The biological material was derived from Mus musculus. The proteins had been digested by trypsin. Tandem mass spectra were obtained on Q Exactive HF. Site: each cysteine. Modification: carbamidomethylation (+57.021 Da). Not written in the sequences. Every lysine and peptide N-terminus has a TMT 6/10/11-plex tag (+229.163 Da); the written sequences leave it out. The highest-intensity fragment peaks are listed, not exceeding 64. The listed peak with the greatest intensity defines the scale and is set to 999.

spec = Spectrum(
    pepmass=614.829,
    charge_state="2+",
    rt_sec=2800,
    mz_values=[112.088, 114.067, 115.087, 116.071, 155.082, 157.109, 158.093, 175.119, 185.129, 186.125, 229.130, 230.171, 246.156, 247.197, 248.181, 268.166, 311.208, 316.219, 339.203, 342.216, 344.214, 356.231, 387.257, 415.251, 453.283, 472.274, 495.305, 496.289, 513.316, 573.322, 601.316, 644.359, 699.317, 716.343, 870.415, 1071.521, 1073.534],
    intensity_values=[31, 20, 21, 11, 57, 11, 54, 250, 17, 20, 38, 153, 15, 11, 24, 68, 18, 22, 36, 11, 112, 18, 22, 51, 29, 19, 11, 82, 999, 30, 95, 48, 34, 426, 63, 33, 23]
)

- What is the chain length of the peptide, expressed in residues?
  A total of 10 residues.

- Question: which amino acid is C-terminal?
  Arginine, symbol R.

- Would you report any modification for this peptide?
  No modification to report.

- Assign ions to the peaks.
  [(175.119, "y1 +R"), (246.156, "y2 +A"), (513.316, "y5 +PGL"), (344.214, "b1 +N"), (415.251, "b2 +A"), (472.274, "b3 +G"), (601.316, "b4 +E"), (716.343, "b5 +D"), (870.415, "b7 +PG"), (157.109, "y1-H2O"), (158.093, "y1-NH3"), (229.130, "y2-NH3"), (342.216, "y3-NH3"), (496.289, "y5-NH3"), (699.317, "b5-NH3"), (316.219, "a1"), (387.257, "a2"), (573.322, "a4"), (155.082, "int(PG)"), (185.129, "int(LA)"), (268.166, "int(PGL)"), (339.203, "int(PGLA)"), (112.088, "imm R-NH3"), (230.171, "cleaved tag")]

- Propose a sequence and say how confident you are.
  NAGEDPGLAR (99%)